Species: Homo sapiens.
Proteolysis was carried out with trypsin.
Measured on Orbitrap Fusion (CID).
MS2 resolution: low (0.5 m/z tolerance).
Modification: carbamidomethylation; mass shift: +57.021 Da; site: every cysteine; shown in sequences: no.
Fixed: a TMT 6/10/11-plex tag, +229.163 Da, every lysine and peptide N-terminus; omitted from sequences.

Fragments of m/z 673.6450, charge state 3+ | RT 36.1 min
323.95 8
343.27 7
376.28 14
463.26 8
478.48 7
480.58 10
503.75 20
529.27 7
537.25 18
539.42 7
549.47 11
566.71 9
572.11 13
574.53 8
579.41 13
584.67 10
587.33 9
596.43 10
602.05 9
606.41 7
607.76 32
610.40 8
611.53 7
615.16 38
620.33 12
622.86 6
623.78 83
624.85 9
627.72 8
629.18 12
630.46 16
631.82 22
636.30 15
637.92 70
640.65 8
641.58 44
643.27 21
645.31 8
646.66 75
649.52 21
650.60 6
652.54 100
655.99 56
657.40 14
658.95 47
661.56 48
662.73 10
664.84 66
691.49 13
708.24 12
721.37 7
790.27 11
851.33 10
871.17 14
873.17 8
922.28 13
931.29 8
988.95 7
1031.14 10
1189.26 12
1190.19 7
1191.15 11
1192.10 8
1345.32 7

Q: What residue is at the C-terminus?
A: Arginine [R].

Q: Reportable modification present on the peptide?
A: No, none to report.

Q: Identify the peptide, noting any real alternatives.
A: LHGHPGCCYETAMTR
Match confidence: 99%

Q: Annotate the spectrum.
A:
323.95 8 ?
343.27 7 b_1
376.28 14 ?
463.26 8 ?
478.48 7 ?
480.58 10 ?
503.75 20 ?
529.27 7 ?
537.25 18 b_3
539.42 7 ?
549.47 11 ?
566.71 9 ?
572.11 13 ?
574.53 8 b_8^2
579.41 13 y_5
584.67 10 ?
587.33 9 y_9-H2O^2
596.43 10 y_9^2
602.05 9 ?
606.41 7 ?
607.76 32 ?
610.40 8 ?
611.53 7 ?
615.16 38 ?
620.33 12 ?
622.86 6 ?
623.78 83 ?
624.85 9 ?
627.72 8 ?
629.18 12 ?
630.46 16 ?
631.82 22 ?
636.30 15 ?
637.92 70 ?
640.65 8 ?
641.58 44 ?
643.27 21 ?
645.31 8 ?
646.66 75 ?
649.52 21 ?
650.60 6 ?
652.54 100 ?
655.99 56 b_9^2
657.40 14 ?
658.95 47 ?
661.56 48 ?
662.73 10 ?
664.84 66 ?
691.49 13 ?
708.24 12 y_6
721.37 7 ?
790.27 11 ?
851.33 10 ?
871.17 14 y_7
873.17 8 ?
922.28 13 ?
931.29 8 ?
988.95 7 ?
1031.14 10 ?
1189.26 12 ?
1190.19 7 ?
1191.15 11 ?
1192.10 8 ?
1345.32 7 y_11